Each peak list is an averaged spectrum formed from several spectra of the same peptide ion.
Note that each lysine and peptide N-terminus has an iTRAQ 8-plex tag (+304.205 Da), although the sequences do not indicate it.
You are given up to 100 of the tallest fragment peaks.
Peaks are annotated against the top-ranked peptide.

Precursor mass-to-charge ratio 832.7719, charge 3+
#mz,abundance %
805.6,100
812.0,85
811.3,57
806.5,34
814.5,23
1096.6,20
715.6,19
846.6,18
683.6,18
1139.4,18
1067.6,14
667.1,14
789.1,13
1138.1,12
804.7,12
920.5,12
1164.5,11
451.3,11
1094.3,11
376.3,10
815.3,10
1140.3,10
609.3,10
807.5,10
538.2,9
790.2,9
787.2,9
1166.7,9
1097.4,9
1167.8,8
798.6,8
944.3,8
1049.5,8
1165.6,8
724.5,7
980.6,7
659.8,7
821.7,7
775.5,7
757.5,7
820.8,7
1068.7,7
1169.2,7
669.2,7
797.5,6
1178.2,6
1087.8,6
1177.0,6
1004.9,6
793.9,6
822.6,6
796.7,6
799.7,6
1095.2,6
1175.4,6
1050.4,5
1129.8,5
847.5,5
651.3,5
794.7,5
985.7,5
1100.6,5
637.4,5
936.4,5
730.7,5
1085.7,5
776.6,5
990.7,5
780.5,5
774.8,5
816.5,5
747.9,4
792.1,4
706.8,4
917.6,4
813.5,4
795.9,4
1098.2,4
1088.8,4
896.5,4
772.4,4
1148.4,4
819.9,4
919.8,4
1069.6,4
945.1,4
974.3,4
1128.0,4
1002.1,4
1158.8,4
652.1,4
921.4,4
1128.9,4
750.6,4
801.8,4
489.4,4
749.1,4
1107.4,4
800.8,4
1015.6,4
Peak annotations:
451.3 → y1
538.2 → y2
609.3 → y3
805.6 → y5
1067.6 → y7
667.1 → y9 2+
376.3 → b1
489.4 → b2
1049.5 → b7
1164.5 → b8
846.6 → b12 2+
715.6 → b10 2+ or y10-H2O 2+
789.1 → y11 2+ or b11 2+
920.5 → y6 or b6
806.5 → y5 isotope
1050.4 → b7 isotope
1068.7 → y7 isotope
1165.6 → b8 isotope
Candidate peptides:
  AIGM(ox)QVEDHQFDPVASK | 99%
Mods: oxidation on M4
Bond coverage: 9 of 16
Protein match: Glutathione S-transferase F2 (GSTF2, P46422)
Location: 101-117
Protein's organism: Arabidopsis thaliana

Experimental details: The origin of the sample is Arabidopsis thaliana. Precursors were fragmented using CID. The fragment scans are low resolution (about ±0.5 m/z).